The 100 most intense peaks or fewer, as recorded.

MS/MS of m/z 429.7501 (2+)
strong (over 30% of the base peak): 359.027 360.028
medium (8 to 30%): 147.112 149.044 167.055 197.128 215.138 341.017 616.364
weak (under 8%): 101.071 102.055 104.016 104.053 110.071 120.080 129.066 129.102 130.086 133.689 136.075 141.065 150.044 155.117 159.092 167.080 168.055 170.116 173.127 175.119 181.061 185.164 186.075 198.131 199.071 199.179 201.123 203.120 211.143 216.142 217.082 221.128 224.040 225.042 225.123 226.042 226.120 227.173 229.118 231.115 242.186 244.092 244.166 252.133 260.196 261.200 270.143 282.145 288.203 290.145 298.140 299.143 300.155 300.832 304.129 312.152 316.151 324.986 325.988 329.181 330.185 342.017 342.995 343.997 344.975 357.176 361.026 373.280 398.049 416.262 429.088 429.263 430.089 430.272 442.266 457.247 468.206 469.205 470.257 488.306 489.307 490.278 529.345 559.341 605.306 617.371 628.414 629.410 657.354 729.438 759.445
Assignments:
y(1)+ +K	147.11
y(2)+ +I	260.20
y(3)+ +I	373.28
y(4)+ +D	488.31
y(5)+ +A	559.34
y(6)+ +G	616.36
b(3)+ +ELG	300.16
y(1)-H2O+	129.10
y(1)-NH3+	130.09
y(2)-H2O+	242.19
b(2)-H2O+	225.12
b(3)-H2O+	282.15
b(5)-H2O+	468.21
a(1)+	102.06
a(2)+	215.14
a(2)+ isotope	216.14
y(2)+ isotope	261.20
b(5)-H2O+ isotope	469.21
y(4)+ isotope	489.31
y(6)+ isotope	617.37
ID: ELGADIIK
Probability: 0.98
Mods: none; Theoretical neutral mass: 857.4858 Da; Matched intensity: 18%; Backbone bonds with an ion: 6 of 7; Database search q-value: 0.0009; Residues the ladder does not order: E1-L2

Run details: The sample was digested using trypsin. Acquired on Q Exactive HF.